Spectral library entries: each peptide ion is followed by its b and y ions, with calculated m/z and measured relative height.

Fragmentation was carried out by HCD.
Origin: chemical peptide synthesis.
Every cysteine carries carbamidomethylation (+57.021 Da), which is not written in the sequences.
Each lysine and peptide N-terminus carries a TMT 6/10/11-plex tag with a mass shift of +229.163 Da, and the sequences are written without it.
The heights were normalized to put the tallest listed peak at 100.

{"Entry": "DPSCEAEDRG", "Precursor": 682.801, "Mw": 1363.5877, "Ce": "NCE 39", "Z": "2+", "masses": [232.140, 345.197, 347.167, 442.250, 476.210, 510.706, 529.282, 547.247, 645.285, 676.290, 689.313, 818.355, 836.320, 889.392, 923.352, 1018.435, 1020.405, 1133.462], "heights": [55, 100, 31, 3, 2, 2, 10, 15, 3, 3, 8, 14, 2, 8, 3, 4, 63, 4], "assignment": ["y2", "b1", "y3", "b2", "y4", "y9^2+", "b3", "y5", "b9^2+", "y6", "b4", "b5", "y7", "b6", "y8", "b7", "y9", "b8"]}

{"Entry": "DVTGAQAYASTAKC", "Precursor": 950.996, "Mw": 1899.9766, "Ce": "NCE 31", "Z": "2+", "masses": [179.048, 345.197, 444.266, 536.306, 545.313, 602.335, 607.344, 673.372, 708.391, 795.423, 801.430, 861.975, 866.460, 872.468, 1029.524, 1035.531, 1100.561, 1106.568, 1228.619, 1299.656, 1356.678, 1457.726], "heights": [7, 43, 46, 23, 37, 16, 27, 30, 18, 33, 44, 100, 54, 36, 32, 30, 20, 16, 16, 7, 10, 7], "assignment": ["y1", "b1", "b2", "y2", "b3", "b4", "y3", "b5", "y4", "y5", "b6", "b13^2+", "y6", "b7", "y7", "b8", "y8", "b9", "y9", "y10", "y11", "y12"]}

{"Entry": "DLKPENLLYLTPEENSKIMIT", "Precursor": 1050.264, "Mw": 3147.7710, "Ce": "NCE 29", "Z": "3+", "masses": [233.150, 345.197, 408.273, 521.321, 578.342, 634.884, 691.426, 695.876, 746.400, 772.958, 815.539, 829.500, 834.532, 880.024, 884.474, 921.564, 993.072, 1035.607, 1057.593, 1158.130, 1164.650, 1268.761, 1293.692, 1381.846, 1390.745, 1491.793, 1544.909, 1604.877, 1657.993, 1759.041, 1767.940], "heights": [2, 5, 6, 7, 12, 39, 85, 19, 5, 100, 11, 83, 4, 91, 1, 4, 2, 7, 3, 2, 4, 2, 3, 3, 50, 12, 4, 4, 2, 4, 3], "assignment": ["y2", "b1", "b3^2+", "b5^2+", "b6^2+", "b7^2+", "b8^2+", "y10^2+", "y11^2+", "b9^2+", "b3", "b10^2+", "y5", "b11^2+", "y13^2+", "y6", "b13^2+", "y7", "b14^2+", "b16^2+", "y8", "b7", "y9", "b8", "y10", "y11", "b9", "y12", "b10", "b11", "y13"]}

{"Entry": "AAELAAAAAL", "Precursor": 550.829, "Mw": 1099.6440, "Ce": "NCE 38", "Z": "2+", "masses": [132.102, 203.139, 274.176, 301.207, 372.244, 501.287, 614.371, 685.408, 756.445, 827.482, 898.520, 969.557], "heights": [15, 18, 1, 3, 3, 24, 60, 100, 79, 32, 8, 2], "assignment": ["y1", "y2", "y3", "b1", "b2", "b3", "b4", "b5", "b6", "b7", "b8", "b9"]}

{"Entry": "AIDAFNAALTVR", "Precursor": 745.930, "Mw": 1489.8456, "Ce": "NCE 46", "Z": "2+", "masses": [175.119, 274.187, 301.207, 375.235, 414.291, 488.319, 529.318, 559.356, 600.355, 630.393, 744.436, 747.424, 861.467, 891.505, 932.504, 962.542, 1003.541, 1077.569, 1116.625, 1190.653, 1217.673], "heights": [99, 13, 85, 9, 30, 11, 100, 9, 83, 13, 12, 55, 45, 13, 30, 75, 33, 23, 6, 19, 3], "assignment": ["y1", "y2", "b1", "y3", "b2", "y4", "b3", "y5", "b4", "y6", "y7", "b5", "b6", "y8", "b7", "y9", "b8", "y10", "b9", "y11", "b10"]}

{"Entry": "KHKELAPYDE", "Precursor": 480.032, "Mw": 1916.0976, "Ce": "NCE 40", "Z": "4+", "masses": [148.060, 242.167, 263.087, 294.218, 361.253, 362.747, 404.267, 441.962, 465.641, 497.992, 523.203, 541.376, 552.346, 587.428, 590.689, 605.897, 662.439, 697.958], "heights": [35, 2, 16, 2, 7, 4, 100, 85, 95, 12, 1, 1, 5, 2, 18, 12, 9, 10], "assignment": ["y1", "b2^3+", "y2", "b1^2+", "b3^3+", "b2^2+", "b4^3+", "b5^3+", "b6^3+", "b7^3+", "y4", "b3^2+", "b8^3+", "b1", "b9^3+", "b4^2+", "b5^2+", "b6^2+"]}

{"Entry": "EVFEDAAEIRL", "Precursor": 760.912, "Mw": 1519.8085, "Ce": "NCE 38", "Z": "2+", "masses": [132.102, 288.203, 359.213, 401.287, 458.281, 530.330, 601.367, 605.350, 672.404, 695.364, 734.392, 787.431, 849.419, 916.473, 920.456, 991.493, 1063.542, 1120.536, 1162.610, 1233.620], "heights": [1, 55, 98, 100, 49, 3, 5, 24, 87, 16, 20, 14, 74, 7, 26, 25, 17, 34, 16, 5], "assignment": ["y1", "y2", "b1", "y3", "b2", "y4", "y5", "b3", "y6", "b10^2+", "b4", "y7", "b5", "y8", "b6", "b7", "y9", "b8", "y10", "b9"]}

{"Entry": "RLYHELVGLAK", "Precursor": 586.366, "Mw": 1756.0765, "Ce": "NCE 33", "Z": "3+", "masses": [331.713, 376.276, 400.242, 447.313, 464.764, 521.306, 560.397, 570.840, 599.351, 617.418, 655.893, 662.419, 691.411, 716.487, 799.478, 829.571, 928.520, 958.613, 1041.604], "heights": [2, 42, 19, 45, 90, 93, 15, 62, 48, 100, 16, 3, 6, 32, 10, 15, 4, 4, 3], "assignment": ["b3^2+", "y1", "b4^2+", "y2", "b5^2+", "b6^2+", "y3", "b7^2+", "b8^2+", "y4", "b9^2+", "b3", "b10^2+", "y5", "b4", "y6", "b5", "y7", "b6"]}